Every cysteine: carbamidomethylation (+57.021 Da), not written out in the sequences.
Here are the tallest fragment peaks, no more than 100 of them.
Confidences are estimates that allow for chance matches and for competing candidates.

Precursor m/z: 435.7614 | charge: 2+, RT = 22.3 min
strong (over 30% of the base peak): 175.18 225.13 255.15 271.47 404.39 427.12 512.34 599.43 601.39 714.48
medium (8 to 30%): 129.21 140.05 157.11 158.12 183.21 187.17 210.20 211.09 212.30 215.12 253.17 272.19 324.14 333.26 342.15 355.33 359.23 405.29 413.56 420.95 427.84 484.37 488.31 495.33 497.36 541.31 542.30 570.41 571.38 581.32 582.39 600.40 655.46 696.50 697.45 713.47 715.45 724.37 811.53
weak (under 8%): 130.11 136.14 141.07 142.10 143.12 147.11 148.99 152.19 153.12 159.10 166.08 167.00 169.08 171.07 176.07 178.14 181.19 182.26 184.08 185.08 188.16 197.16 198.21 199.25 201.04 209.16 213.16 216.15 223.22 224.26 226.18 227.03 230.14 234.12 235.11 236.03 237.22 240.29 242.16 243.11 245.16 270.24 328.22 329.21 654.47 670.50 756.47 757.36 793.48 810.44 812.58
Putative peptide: RLIESPR [0.99]
Precursor error: -0.1 ppm
Bonds covered: 6 of 6
Source protein: Methionyl-tRNA formyltransferase (fmt, A0QWU2)
Location: 18-24
Neutral mass: 869.508 Da
Residues whose order the peaks leave open: none
Annotated peaks:
  175.18 y1+
  272.19 y2+
  359.23 y3+
  488.31 y4+
  601.39 y5+
  714.48 y6+
  270.24 b2+
  512.34 b4+
  599.43 b5+
  696.50 b6+
  157.11 y1-H2O+
  255.15 y2-NH3+
  697.45 y6-NH3+
  253.17 b2-NH3+
  495.33 b4-NH3+
  581.32 b5-H2O+
  582.39 b5-NH3+
  129.21 a1+
  242.16 a2+
  355.33 a3+
  484.37 a4+
  571.38 a5+
  427.12 p-H2O++
  715.45 y6+ 13C

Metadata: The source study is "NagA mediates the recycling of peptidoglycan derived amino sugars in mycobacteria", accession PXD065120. The sample analysed here came from Mycolicibacterium smegmatis. The sample: material: whole cells; medium: Middlebrook 7H9; time: mid-exponential phase (OD600 0.8); genotype: nagA deletion mutant. Peptides were generated by digestion with trypsin. The mass spectrometer used for acquisition was Orbitrap Fusion. Low-resolution MS/MS; allow 0.5 m/z on fragment masses.